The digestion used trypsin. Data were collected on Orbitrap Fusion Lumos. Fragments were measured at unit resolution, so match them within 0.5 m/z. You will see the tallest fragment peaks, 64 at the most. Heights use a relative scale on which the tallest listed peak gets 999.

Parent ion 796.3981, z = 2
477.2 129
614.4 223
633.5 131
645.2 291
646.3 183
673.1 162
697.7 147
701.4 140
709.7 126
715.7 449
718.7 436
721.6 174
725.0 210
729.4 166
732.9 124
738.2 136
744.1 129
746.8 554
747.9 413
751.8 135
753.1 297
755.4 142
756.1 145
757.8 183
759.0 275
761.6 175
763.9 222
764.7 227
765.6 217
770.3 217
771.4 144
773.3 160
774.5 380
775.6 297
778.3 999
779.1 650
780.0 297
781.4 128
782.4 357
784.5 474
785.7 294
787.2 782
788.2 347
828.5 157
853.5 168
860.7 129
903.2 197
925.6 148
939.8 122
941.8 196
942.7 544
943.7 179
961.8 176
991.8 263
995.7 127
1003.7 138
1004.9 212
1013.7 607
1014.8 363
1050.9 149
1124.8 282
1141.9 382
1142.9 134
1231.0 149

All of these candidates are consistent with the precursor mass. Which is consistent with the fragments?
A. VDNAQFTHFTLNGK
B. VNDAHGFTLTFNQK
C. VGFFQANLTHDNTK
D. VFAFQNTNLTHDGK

Answer: C

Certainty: confident
Peaks accounted for: 787.2 [parent-18^2]; 1013.7 [y9]; 942.7 [y8]; 715.7 [y6]; 718.7 [y12^2]; 1141.9 [y10]; 1014.8 [y9 13C]; 645.2 [y11^2]; 1124.8 [y10-17]; 764.7 [b7]; 614.4 [y5]; 943.7 [y8 13C]; 961.8 [b9-17]; 828.5 [y7]; 1231.0 [b11]; 1142.9 [y10 13C]; 633.5 [b6-17]; 860.7 [b8-17]; 995.7 [y9-18]